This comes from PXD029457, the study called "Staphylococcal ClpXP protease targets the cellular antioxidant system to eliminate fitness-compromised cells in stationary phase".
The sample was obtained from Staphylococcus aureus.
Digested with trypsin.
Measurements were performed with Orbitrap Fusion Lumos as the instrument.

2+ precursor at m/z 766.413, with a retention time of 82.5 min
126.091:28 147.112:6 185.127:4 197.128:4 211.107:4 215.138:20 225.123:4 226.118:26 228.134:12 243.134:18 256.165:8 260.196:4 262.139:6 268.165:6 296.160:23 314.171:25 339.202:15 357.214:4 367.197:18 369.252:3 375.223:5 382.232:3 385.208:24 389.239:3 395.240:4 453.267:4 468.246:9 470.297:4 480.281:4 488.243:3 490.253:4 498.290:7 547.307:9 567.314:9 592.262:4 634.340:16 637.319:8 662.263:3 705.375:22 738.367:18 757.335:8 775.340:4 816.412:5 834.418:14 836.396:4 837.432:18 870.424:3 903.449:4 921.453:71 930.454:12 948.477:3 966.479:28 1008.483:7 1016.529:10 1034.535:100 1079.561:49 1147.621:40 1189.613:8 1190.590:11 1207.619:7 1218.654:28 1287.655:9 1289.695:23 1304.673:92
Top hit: ELAAILSEASGTEIK
Match probability: 0.99
Chemical formula: C66H114N16O25
Explained intensity: 54%
Cleavages seen: 12 of 14
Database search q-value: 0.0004
Neutral mass: 1530.811 Da
Assigned peaks:
147.11 y1
185.13 LA internal
215.14 a2
225.12 b2-H2O
243.13 b2
256.17 LAA internal
260.20 y2
296.16 b3-H2O
314.17 b3
357.21 a4
367.20 b4-H2O
369.25 LAAI internal
385.21 b4
389.24 y3
470.30 a5
480.28 b5-H2O
498.29 b5
547.31 y5
634.34 y6
705.38 y7
816.41 y8-H2O
834.42 y8
903.45 y9-H2O
921.45 y9
1016.53 y10-H2O
1034.54 y10
1147.62 y11
1218.65 y12
1289.70 y13